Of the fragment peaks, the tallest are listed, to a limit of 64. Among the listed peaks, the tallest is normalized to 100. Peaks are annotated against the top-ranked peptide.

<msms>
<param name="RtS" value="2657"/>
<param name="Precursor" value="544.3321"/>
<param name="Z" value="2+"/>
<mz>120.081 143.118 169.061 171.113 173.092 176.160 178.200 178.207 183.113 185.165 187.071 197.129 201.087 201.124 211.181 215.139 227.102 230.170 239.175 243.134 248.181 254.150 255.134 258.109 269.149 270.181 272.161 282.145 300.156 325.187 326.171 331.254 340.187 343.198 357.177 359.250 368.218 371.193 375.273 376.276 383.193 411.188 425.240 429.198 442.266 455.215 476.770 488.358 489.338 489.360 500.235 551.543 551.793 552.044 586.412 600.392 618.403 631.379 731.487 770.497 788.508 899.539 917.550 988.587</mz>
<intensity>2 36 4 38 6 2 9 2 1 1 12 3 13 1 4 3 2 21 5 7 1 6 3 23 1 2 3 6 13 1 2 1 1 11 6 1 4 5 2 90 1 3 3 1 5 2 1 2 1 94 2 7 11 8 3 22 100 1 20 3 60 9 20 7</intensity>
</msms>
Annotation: [(376.276, "y1"), (489.360, "y2"), (618.403, "y3"), (731.487, "y4"), (357.177, "b3"), (359.250, "y1-NH3"), (600.392, "y3-H2O"), (215.139, "internal IE-CO"), (243.134, "internal IE"), (230.170, "cleaved tag")]
What it could be:
- QLDIELK[TMT6plex], 45%
- QLDLELK[TMT6plex], 45%
The sequence fits with Ile and with Leu.
Measured neutral mass: 1086.650 Da

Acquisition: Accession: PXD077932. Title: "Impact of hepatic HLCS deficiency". Derived from Mus musculus. Proteins were cut into peptides with trypsin. MS/MS on Orbitrap Fusion Lumos, fragmentation by HCD.